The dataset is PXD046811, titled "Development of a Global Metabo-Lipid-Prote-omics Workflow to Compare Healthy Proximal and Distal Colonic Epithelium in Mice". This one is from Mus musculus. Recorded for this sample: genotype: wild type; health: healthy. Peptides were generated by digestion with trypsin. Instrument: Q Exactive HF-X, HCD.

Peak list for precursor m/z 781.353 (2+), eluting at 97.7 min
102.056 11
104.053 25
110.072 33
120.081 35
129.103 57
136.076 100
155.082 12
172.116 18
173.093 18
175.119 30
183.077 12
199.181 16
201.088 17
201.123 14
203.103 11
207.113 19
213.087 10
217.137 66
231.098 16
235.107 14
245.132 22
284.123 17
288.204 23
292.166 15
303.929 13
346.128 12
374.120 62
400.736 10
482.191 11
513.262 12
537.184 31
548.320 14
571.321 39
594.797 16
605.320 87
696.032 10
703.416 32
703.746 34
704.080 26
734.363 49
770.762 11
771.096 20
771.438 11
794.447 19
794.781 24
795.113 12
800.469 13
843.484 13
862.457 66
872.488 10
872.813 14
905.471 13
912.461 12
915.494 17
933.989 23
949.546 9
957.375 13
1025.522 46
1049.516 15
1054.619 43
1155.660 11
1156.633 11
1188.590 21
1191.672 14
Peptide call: C(+39.99)MVYYKEPFWR, 70% / something else, 30%
Observed mass: 1560.691 Da
Explained peaks: 102.056: imm E; 104.053: imm M; 120.081: imm F; 136.076: imm Y; 175.119: y1; 346.128: a3; 374.120: b3; 513.262: y7²⁺; 537.184: b4; 594.797: y8²⁺; 605.320: y4; 734.363: y5; 862.457: y6; 1025.522: y7; 1188.590: y8